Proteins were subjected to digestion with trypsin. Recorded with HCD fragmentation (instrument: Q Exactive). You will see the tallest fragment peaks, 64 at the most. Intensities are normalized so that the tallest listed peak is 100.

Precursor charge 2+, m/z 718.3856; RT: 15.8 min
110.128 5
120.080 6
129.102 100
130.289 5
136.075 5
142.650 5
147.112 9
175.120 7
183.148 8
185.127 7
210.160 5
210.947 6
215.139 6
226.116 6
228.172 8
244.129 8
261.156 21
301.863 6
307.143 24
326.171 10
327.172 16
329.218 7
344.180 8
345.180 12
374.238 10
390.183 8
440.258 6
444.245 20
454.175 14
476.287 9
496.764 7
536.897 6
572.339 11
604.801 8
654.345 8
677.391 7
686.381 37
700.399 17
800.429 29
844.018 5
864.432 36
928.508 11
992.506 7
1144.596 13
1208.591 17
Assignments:
129.102  y1-H2O+
147.112  y1+
210.160  b2-H2O+
228.172  b2+
307.143  y2+
329.218  b3+
390.183  y3-CH4SO+
444.245  b4+
454.175  y3+
496.764  y8++
572.339  b5+
604.801  y10++
654.345  y11++
686.381  parent-CH4SO++
800.429  y7-CH4SO+
864.432  y7+
1144.596  y10-CH4SO+
1208.591  y10+
Putative peptide: KVTDKPSLLM[+15.9949]C[+57.0215]K, probability 99%
Precursor mass error: -0.6 ppm | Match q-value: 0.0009 | Precursor neutral mass: 1434.757 Da | Residues the ladder does not order: P6-L9